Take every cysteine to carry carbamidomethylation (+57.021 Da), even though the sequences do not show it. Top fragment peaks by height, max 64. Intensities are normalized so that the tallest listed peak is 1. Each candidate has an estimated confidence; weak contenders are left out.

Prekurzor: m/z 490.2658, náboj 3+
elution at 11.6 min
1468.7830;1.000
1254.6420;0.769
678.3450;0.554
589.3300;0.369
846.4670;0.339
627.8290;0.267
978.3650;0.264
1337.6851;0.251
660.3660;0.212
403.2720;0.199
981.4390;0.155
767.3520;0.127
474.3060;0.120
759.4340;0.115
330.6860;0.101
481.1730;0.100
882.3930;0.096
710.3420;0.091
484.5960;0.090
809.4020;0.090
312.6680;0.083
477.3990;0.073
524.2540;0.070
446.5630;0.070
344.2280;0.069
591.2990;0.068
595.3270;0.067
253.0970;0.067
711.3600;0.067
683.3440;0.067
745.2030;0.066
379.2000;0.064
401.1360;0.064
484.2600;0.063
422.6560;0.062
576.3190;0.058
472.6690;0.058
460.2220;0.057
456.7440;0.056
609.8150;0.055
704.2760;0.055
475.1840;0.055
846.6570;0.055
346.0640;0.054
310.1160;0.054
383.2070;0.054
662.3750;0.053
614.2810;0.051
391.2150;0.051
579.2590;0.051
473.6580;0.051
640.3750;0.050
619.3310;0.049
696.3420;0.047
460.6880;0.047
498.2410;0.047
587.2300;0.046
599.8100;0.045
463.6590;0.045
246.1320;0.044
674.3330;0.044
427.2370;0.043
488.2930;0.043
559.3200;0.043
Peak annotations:
* 310.1160 = int. GDH
* 330.6860 = y7²⁺
* 403.2720 = y4
* 474.3060 = y5
* 484.2600 = precursor-H2O³⁺
* 484.5960 = precursor-NH3³⁺
* 498.2410 = b10²⁺
* 524.2540 = b5
* 589.3300 = y6
* 627.8290 = y13²⁺
* 660.3660 = y7
* 678.3450 = y14²⁺
* 710.3420 = b7
* 759.4340 = y8
* 809.4020 = b8
* 846.4670 = y9
* 1254.6420 = y13
* 1337.6851 = y14-H2O
Proposed peptide: LTGDHVSVADAAGKK, high, 99%
Mods: none
Molecular formula: C62H105N19O22
Calculated mass: 1467.7682 Da
Share of listed intensity explained: 49%
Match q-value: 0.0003
From protein: fumarate hydratase (CHLRE_06g254400v5, A8HYA9)
Protein's organism: Chlamydomonas reinhardtii
Stretches of unproven order: G3-H5, A12-K15

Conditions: Protein cleavage by trypsin. The instrument used was Q Exactive.